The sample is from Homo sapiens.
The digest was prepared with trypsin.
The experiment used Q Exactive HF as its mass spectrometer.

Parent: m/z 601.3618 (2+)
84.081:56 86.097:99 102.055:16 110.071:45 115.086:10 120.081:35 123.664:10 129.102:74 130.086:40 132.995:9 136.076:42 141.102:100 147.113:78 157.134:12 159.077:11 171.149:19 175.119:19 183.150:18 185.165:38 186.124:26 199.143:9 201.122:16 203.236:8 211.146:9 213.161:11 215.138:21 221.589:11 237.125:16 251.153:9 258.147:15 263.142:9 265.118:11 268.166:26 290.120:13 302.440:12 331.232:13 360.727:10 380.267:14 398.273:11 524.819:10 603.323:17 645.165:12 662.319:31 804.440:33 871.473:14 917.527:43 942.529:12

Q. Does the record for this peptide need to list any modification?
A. Yes; carbamidomethylation on K1.

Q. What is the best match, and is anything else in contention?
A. K(cam)VLTSLGDAIK, probable; else (cam)-KVLTSLGDAIK, unlikely

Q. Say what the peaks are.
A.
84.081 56 imm. K-NH3
86.097 99 imm. L/I
102.055 16 unknown
110.071 45 unknown
115.086 10 unknown
120.081 35 unknown
123.664 10 unknown
129.102 74 y1-H2O
130.086 40 y1-NH3
132.995 9 unknown
136.076 42 unknown
141.102 100 unknown
147.113 78 y1
157.134 12 unknown
159.077 11 unknown
171.149 19 unknown
175.119 19 unknown
183.150 18 unknown
185.165 38 unknown
186.124 26 unknown
199.143 9 unknown
201.122 16 unknown
203.236 8 unknown
211.146 9 unknown
213.161 11 unknown
215.138 21 unknown
221.589 11 unknown
237.125 16 unknown
251.153 9 unknown
258.147 15 unknown
263.142 9 unknown
265.118 11 unknown
268.166 26 b2-NH3
290.120 13 unknown
302.440 12 unknown
331.232 13 y3
360.727 10 unknown
380.267 14 b3-H2O
398.273 11 b3
524.819 10 unknown
603.323 17 unknown
645.165 12 unknown
662.319 31 unknown
804.440 33 y8
871.473 14 b8
917.527 43 y9
942.529 12 b9

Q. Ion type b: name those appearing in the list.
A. b3, b8 and b9.

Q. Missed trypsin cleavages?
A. No.

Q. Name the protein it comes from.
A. Hemoglobin subunit gamma-2 (HBG2, P69892), residues 67 to 77.